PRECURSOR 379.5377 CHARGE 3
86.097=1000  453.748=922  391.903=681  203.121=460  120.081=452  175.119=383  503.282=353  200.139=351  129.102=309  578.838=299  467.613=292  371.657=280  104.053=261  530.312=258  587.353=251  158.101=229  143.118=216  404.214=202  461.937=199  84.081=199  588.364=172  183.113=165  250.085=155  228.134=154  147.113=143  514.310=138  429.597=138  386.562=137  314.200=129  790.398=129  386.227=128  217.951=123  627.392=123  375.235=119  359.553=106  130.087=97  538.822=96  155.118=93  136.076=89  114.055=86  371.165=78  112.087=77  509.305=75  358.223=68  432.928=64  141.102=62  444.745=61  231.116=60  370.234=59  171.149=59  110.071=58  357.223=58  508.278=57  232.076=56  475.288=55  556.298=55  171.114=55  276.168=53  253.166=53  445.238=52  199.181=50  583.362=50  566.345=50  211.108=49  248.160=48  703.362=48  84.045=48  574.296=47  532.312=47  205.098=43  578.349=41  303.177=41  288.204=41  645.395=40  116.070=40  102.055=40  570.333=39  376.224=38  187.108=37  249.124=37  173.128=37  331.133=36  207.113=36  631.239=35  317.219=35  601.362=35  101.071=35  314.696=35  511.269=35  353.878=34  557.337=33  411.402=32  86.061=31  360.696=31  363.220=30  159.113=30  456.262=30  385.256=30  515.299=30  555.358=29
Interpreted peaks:
175.119 y1
303.177 y3
360.696 y6 2+
404.214 y7 2+
453.748 y8 2+
503.282 y9 2+
231.116 b2
556.298 y5-NH3
703.362 y6-NH3
790.398 y7-NH3
444.745 y8-H2O 2+
445.238 y8-NH3 2+
203.121 a2
104.053 imm M
112.087 imm R-NH3
120.081 imm F
Best candidate: MVVSFNRGAR (confident)
Molecular formula: C48H81N17O13S
Calculated monoisotopic mass: 1135.5920 Da
Intensity explained: 28%
Cleavages seen: 6 of 9
Neutral mass: 1135.591 Da

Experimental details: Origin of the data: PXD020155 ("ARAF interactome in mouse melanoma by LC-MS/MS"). Origin (species): Mus musculus. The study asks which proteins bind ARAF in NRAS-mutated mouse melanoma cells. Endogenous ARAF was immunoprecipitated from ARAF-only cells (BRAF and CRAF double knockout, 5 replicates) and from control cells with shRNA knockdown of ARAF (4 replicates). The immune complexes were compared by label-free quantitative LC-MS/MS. Sample details: strain: NRAS-mutated mouse melanoma cells; material: cultured melanoma cells; medium: HAM F-12 with 10% fetal bovine serum; extract: anti-ARAF immunoprecipitation, on-bead tryptic digest. Digestion of the proteins employed trypsin. Run on Q Exactive HF-X, fragmented with HCD.